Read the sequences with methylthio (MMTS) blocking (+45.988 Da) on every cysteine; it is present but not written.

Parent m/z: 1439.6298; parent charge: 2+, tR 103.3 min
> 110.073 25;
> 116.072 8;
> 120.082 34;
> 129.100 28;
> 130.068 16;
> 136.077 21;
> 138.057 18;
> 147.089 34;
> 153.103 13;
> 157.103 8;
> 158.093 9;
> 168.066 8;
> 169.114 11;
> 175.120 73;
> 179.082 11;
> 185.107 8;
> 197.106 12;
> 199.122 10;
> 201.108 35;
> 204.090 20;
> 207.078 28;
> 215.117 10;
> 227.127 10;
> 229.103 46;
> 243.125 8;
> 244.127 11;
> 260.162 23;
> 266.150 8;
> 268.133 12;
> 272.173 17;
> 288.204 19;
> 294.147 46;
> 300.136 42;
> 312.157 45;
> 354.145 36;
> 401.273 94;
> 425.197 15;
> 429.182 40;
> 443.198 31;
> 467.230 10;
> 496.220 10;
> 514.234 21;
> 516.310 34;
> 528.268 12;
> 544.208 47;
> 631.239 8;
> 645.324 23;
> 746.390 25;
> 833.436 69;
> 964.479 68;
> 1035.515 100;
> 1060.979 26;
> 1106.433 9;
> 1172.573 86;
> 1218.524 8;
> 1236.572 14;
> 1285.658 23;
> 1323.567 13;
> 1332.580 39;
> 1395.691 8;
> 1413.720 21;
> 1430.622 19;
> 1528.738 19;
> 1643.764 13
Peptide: (+42.01)-ATPMAEDSNFEDDQLHAMSTEDIIR [very strong, 99%]
Modifications: acetylation on the N-terminus | Calculated monoisotopic mass: 2877.2433 Da | Precursor mass error: +0.6 ppm | Matched intensity: 63% | Cleavages seen: 17 of 24 | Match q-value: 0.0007 | Source protein: 26S protease regulatory subunit 6A homolog (LOC102580368, M1CAU1) | Residues: 2-26 | Neutral mass: 2877.245 Da | Stretches of unproven order: A1-T2, E6-D7, S8-F10, S19-E21, D22-I23
Matched peaks: 1035.515 (y9+) | 1172.573 (y10+) | 175.120 (y1+) | 833.436 (y7+) | 964.479 (y8+) | 544.208 (PMAED internal) | 229.103 (PM internal) | 294.147 (b3-H2O+) | 312.157 (b3+) | 300.136 (PMA internal) | 429.182 (PMAE internal) | 1332.580 (y23++) | 120.082 (Imm-F) | 516.310 (y4+) | 443.198 (b4+) | 1060.979 (y18++) | 110.073 (Imm-H) | 1285.658 (y11+) | 514.234 (b5+) | 1413.720 (y12+) | 1430.622 (precursor-H2O++) | 1528.738 (y13+) | 288.204 (y2+) | 1323.567 (y23-H2O++) | 1643.764 (y14+) | 496.220 (b5-H2O+) | 1106.433 (b10+) | 158.093 (y1-NH3+) | 631.239 (PMAEDS internal) | 1395.691 (y12-H2O+) | 1218.524 (y21++)

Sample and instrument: Sample: Solanum tuberosum. Lyophilized tuber tissue solubilized in ammonium bicarbonate/SDS, acetone precipitated, Lys-C and trypsin digested; nanoACQUITY BEH C18 nano-LC (5-35% acetonitrile, 180 min) coupled to Q Exactive, data-dependent MS/MS. Sample conditions: material: tuber tissue. Cleaved with trypsin. Acquired on Q Exactive.